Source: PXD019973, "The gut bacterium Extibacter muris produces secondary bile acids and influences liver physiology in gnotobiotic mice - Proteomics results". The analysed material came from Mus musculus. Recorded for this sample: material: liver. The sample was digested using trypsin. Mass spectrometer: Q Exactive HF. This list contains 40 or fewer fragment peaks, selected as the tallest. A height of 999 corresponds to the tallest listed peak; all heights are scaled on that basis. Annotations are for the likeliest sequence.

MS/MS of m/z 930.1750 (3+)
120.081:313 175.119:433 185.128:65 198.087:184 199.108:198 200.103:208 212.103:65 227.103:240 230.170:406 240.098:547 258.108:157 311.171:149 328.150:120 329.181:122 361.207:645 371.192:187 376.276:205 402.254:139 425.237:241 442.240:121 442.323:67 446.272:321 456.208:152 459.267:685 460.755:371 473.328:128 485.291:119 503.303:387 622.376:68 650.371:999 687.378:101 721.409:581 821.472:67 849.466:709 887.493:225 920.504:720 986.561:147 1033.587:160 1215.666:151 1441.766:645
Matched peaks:
120.081,immonium F
175.119,y1
185.128,int(AL)
199.108,int(PE-28)
200.103,int(AQ)
227.103,int(PE)
230.170,intact tag
311.171,int(LQS-18)
328.150,int(PET)
329.181,int(LQS)
402.254,b2
442.240,y4-17
456.208,int(PETQ)
459.267,y4
485.291,b3-18
503.303,b3
622.376,a4
650.371,b4
687.378,y6
721.409,b5
821.472,a6
849.466,b6
887.493,y8
920.504,b7
986.561,y9
1033.587,b8
1215.666,y11
1441.766,y13
Rank 1: [TMT6plex]-TATFAQALQSVPETQVSILDNGLR (prob. 99%)
Mass error: +2.2 ppm; Explained intensity: 73%; Bond coverage: 14 of 23; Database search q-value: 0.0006; Protein: Cytochrome b-c1 complex subunit 1, mitochondrial (Uqcrc1, Q9CZ13); Observed mass: 2787.503 Da; Termini: one end was not made by the enzyme; Order not shown by the fragments: T1-A2, Q9-V11, P12-E13, T14-Q15, S17-I18, L19-D20, N21-L23